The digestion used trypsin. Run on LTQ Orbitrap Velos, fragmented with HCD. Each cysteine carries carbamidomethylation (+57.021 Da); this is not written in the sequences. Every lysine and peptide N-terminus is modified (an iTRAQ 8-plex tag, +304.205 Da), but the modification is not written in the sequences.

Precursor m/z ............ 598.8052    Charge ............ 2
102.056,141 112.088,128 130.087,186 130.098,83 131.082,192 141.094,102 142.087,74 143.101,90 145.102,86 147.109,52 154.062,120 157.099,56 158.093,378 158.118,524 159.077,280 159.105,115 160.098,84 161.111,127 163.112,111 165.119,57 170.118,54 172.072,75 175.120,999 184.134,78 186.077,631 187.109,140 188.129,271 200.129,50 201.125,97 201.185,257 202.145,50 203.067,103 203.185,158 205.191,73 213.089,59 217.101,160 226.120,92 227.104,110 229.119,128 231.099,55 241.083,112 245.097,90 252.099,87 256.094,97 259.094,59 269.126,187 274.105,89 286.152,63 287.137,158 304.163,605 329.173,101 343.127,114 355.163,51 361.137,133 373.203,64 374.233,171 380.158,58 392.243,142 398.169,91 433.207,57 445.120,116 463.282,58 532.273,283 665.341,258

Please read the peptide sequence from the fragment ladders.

With a charge of 2+, the precursor at m/z 598.8052 amounts to 1195.596 Da as a neutral molecule.

y-ion series, C-terminus onward, starting at 19.018 (water plus a proton):
y1 175.120: +156.102 = R
y2 304.163: +129.043 = E
y3 433.207: +129.044 = E
y4 532.273: +99.066 = V
How far from the last y ion to MH+? 664.33 = a gap (residues unknown)

b ions, from the N-terminus, starting at a proton (1.007):
b1 392.243: +391.236 = S with the terminal +304.21
b2 463.282: +71.039 = A
b4 665.341: +202.059 = a gap (could be A + M, or D + S, in either order)

What the steps support is SA[202.059 Da]VEER; they leave the rest open.

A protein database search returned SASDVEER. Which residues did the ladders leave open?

SD weighs 202.059, for the gap of 202.059.
The whole peptide comes to 1195.599 Da, against 1195.596 measured.

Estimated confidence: 99%
Explained peaks: {"y1": 175.120, "y2": 304.163, "y3": 433.207, "y4": 532.273, "b1": 392.243, "b2": 463.282, "b4": 665.341, "y1-NH3": 158.093, "y2-H2O": 286.152, "y2-NH3": 287.137, "int(ASD-H2O)": 256.094, "int(ASD)": 274.105, "immonium E": 102.056, "immonium R-NH3": 112.088}